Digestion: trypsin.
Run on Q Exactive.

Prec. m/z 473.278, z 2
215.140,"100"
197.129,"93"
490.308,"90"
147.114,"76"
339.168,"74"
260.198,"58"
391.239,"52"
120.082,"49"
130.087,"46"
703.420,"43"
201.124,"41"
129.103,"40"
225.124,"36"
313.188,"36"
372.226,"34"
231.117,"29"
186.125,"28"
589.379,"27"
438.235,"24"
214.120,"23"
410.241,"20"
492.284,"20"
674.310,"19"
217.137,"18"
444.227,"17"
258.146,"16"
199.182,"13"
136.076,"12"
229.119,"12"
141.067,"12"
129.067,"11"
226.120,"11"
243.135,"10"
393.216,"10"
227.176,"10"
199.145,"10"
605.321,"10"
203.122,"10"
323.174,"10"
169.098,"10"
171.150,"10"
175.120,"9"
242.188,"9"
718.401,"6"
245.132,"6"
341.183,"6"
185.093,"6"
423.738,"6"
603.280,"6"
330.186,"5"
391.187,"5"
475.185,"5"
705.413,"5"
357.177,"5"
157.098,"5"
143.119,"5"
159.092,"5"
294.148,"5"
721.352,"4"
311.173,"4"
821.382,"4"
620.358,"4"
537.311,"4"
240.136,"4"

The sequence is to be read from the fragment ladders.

The neutral mass is 944.541 Da for the 2+ precursor at m/z 473.278.

For the y series, read from the C-terminus and start from water plus a proton (19.018):
y1 147.114: +128.096 = K
y2 260.198: +113.084 = L/I
y3 391.239: +131.041 = M
y4 490.308: +99.069 = V
y5 589.379: +99.071 = V
y6 703.420: +114.041 = N
From the final y ion to the full peptide (MH+): 242.13 = a gap that could be E + L/I, or K + N

The b ions, taken from the N-terminus, build up from a proton (1.007):
b2 243.135: +242.128 = a gap that could be E + L/I, or K + N
b3 357.177: +114.042 = N

From these steps alone: [242.128]NVVMLK. L = Leu or Ile.

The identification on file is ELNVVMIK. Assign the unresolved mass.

EL accounts for the 242.128 gap (calc. 242.127).
Calculated mass 944.536 Da; observed 944.541 Da.

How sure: near certain, 99%
Interpreted peaks: 129.103 = y(1)-H2O; 130.087 = y(1)-NH3; 147.114 = y(1); 171.150 = VV-CO internal; 186.125 = NV-CO internal; 199.145 = VV internal; 203.122 = VM-CO internal; 214.120 = NV internal; 215.140 = a(2); 217.137 = MI-CO internal; 225.124 = b(2)-H2O; 231.117 = VM internal; 242.188 = y(2)-H2O; 243.135 = b(2); 245.132 = MI internal; 260.198 = y(2); 313.188 = NVV internal; 330.186 = VVM internal; 339.168 = b(3)-H2O; 357.177 = b(3); 391.239 = y(3); 438.235 = b(4)-H2O; 444.227 = NVVM internal; 490.308 = y(4); 537.311 = b(5)-H2O; 589.379 = y(5); 703.420 = y(6)